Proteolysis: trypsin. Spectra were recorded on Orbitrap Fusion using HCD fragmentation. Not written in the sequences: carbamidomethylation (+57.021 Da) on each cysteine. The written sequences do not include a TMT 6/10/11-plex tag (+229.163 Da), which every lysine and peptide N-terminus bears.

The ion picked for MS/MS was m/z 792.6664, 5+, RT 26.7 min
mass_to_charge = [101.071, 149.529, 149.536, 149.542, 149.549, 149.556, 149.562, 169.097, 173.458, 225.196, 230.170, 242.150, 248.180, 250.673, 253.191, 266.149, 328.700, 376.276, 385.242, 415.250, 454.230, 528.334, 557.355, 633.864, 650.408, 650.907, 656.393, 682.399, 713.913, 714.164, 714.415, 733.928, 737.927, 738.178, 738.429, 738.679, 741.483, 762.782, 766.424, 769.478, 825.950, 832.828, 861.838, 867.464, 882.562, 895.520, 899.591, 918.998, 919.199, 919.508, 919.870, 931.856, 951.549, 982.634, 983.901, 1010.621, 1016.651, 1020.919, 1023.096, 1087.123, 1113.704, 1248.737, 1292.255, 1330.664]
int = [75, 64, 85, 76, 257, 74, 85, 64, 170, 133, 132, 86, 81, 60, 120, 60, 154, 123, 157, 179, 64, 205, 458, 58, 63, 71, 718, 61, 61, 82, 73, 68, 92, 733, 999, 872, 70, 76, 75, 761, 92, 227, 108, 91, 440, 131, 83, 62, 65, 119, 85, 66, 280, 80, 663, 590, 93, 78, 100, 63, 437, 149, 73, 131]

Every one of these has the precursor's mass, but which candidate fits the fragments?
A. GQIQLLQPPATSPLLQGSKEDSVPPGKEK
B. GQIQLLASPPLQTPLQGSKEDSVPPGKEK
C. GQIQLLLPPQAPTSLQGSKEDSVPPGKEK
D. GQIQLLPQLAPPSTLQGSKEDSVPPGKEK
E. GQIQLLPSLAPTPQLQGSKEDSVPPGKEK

(A)

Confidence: 99%
Peak identities:
mz,ion
101.071,imm. Q
169.097,PA internal
230.170,intact tag
242.150,QI internal
266.149,PPA internal
376.276,y1
415.250,b2
454.230,PPATS internal
528.334,b3
557.355,y6^2
650.408,y8^2
650.907,y8^2 isotope
656.393,b4
682.399,y13^3
741.483,a5
762.782,y15^3
769.478,b5
832.828,y17^3
861.838,y18^3
882.562,b6
895.520,y19^3
919.199,y20^3
951.549,y21^3
983.901,y22^3
1010.621,b7
1016.651,y5
1023.096,y13^2
1087.123,y14^2
1113.704,y6
1248.737,y17^2
1292.255,y18^2